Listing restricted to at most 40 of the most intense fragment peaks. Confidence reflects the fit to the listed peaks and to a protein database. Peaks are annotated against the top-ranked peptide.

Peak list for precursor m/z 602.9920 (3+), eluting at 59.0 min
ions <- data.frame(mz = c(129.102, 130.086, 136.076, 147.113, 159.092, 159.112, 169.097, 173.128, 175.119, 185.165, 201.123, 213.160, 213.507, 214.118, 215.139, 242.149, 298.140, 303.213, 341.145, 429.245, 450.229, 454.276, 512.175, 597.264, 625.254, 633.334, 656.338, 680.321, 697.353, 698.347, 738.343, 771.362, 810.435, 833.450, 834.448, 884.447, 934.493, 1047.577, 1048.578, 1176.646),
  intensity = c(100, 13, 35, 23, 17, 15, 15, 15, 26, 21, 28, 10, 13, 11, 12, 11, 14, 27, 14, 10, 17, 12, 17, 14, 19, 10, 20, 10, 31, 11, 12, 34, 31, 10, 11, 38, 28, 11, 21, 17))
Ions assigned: 147.113 [y1 +K], 454.276 [y4 +GHI], 656.338 [y6 +SD], 771.362 [y7 +D], 884.447 [y8 +L], 697.353 [b6], 810.435 [b7 +I], 129.102 [y1-H2O], 130.086 [y1-NH3], 680.321 [b6-NH3], 201.123 [a2], 341.145 [int. PEN]
Hits: {"DLKPENILLDSDGHIK": 0.90}
Chemical formula: C79H131N21O27
Calculated mass: 1805.9523 Da
Precursor error: +1.0 ppm
Backbone bonds with an ion: 7 of 15
Organism: Dreissena polymorpha

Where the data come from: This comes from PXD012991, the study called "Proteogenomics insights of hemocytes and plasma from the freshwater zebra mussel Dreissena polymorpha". The sample under study is from Dreissena polymorpha. Proteolytic enzyme: trypsin. The measurements were made on Q Exactive.